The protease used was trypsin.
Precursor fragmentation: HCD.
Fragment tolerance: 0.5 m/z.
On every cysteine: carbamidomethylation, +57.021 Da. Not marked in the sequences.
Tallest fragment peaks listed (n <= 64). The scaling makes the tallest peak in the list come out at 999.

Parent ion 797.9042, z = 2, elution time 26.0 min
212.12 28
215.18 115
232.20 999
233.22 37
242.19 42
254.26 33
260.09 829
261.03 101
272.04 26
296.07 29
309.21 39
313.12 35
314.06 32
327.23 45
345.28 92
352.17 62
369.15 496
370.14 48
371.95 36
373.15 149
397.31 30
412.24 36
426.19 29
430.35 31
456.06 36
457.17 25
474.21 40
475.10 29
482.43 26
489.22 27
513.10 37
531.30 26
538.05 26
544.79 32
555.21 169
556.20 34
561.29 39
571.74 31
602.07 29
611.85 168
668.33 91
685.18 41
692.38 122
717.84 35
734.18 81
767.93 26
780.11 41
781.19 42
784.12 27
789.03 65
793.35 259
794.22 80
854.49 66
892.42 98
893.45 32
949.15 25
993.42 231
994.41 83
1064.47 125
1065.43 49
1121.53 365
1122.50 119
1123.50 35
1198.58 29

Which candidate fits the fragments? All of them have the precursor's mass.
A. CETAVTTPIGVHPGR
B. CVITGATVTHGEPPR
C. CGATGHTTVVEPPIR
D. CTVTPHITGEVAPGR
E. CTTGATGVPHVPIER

The answer is B.

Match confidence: near certain, 99%
Ion assignments: 272.04 y2; 369.15 y3; 555.21 y5; 692.38 y6; 793.35 y7; 397.31 y7 2+; 892.42 y8; 993.42 y9; 1064.47 y10; 1121.53 y11; 561.29 y11 2+; 611.85 y12 2+; 668.33 y13 2+; 717.84 y14 2+; 260.09 b2; 373.15 b3; 474.21 b4; 531.30 b5; 352.17 y3-NH3; 242.19 b2-H2O; 232.20 a2; 345.28 a3; 1198.58 a12; 370.14 y3 isotope; 556.20 y5 isotope; 794.22 y7 isotope; 893.45 y8 isotope; 994.41 y9 isotope; 1065.43 y10 isotope; 1122.50 y11 isotope